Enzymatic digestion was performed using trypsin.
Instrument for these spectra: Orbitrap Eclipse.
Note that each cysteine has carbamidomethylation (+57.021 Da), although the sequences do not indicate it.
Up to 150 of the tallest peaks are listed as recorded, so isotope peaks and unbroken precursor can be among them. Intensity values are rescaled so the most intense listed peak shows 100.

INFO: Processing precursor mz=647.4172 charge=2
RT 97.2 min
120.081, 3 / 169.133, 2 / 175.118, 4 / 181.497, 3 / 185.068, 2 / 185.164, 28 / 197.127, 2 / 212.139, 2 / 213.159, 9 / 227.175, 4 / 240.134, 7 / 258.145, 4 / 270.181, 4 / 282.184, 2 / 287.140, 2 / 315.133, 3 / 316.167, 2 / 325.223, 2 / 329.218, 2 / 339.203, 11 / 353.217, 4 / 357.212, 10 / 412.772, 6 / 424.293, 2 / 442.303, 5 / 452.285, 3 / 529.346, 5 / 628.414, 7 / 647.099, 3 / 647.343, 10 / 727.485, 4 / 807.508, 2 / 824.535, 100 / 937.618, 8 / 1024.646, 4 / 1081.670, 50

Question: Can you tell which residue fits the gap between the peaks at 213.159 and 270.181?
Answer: Here the gap is 57.022, a match for glycine (G) with its residue mass of 57.021.

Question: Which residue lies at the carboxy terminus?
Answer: Arginine, symbol R.

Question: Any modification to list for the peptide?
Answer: No, none to report.

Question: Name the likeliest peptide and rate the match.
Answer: VIGSLPVVGLLAR
ID confidence: 0.99

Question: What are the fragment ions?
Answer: [(175.118, "y1 +R"), (529.346, "y5"), (628.414, "y6 +V"), (727.485, "y7 +V"), (824.535, "y8 +P"), (412.772, "y8^2+"), (937.618, "y9 +L"), (1024.646, "y10 +S"), (1081.670, "y11 +G"), (213.159, "b2 +VI"), (270.181, "b3 +G"), (357.212, "b4 +S"), (807.508, "y8-NH3"), (339.203, "b4-H2O"), (452.285, "b5-H2O"), (185.164, "a2"), (329.218, "a4"), (169.133, "int. PV-CO"), (197.127, "int. PV"), (227.175, "int. LL"), (240.134, "int. IGS-H2O"), (258.145, "int. IGS"), (353.217, "int. PVVG")]

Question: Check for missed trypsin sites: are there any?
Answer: Missed sites: 0.

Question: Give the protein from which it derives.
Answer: Proteasome subunit alpha type-3 (KIW84_011480, A0A9D5BF16, Pisum sativum), residues 89 to 101.

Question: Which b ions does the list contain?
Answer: b2, b3 and b4.